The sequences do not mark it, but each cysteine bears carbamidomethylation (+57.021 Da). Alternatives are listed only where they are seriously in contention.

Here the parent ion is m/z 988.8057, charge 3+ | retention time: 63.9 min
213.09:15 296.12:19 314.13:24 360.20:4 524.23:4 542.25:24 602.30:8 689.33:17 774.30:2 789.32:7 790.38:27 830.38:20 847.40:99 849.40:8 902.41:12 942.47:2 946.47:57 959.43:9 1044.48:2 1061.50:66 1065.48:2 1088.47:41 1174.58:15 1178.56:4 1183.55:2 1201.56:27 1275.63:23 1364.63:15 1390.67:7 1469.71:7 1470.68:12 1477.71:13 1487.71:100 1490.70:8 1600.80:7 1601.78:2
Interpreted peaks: no assignments
Suggested sequence: unknown
Measured neutral mass: 2963.395 Da

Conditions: The sample is from Arabidopsis thaliana. Sample conditions: strain: Col-0; material: roots; treatment: naphthyl acetic acid; dose: 5 µM; time: 3 days after treatment (17 days growth); medium: 0.3x Murashige and Skoog, 1% sucrose, liquid; extract: anti-GFP co-immunoprecipitation of crosslinked microsomes. The digesting enzyme was trypsin. The mass spectrometer used for acquisition was Q Exactive.